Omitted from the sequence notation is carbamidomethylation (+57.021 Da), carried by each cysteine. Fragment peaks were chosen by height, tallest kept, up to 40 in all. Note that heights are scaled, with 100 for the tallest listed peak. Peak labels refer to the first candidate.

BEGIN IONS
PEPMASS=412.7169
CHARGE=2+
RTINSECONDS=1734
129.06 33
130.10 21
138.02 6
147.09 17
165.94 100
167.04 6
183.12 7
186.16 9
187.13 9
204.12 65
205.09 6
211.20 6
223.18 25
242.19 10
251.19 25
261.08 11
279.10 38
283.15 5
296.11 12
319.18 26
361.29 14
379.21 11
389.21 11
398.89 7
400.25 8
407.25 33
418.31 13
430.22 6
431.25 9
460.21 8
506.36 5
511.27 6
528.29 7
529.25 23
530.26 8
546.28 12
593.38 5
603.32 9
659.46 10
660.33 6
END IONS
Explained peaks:
y1 147.09
y2 204.12
y3 319.18
y4 418.31
b2 251.19
b3 407.25
b4 506.36
y1-H2O 129.06
y2-H2O 186.16
y4-H2O 400.25
b3-H2O 389.21
b5-H2O 603.32
a2 223.18
a3 379.21
a5 593.38
Peptide candidates:
* YSRVDGK (0.98)
Error: +0.5 ppm
Share of listed intensity explained: 45%
Cleavages seen: 5 of 6
Residues whose order the peaks leave open: Y1-S2

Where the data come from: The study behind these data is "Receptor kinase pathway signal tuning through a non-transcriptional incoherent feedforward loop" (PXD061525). Sample: Arabidopsis thaliana. Recorded for this sample: treatment: CLE45 peptide; material: roots; dose: 20 nM; time: 3 h treatment; extract: anti-GFP immunoprecipitate, gel lane 15-250 kDa. Cleavage enzyme: trypsin. The data come from Orbitrap Fusion. Fragment masses are of low resolution, good to about 0.5 m/z.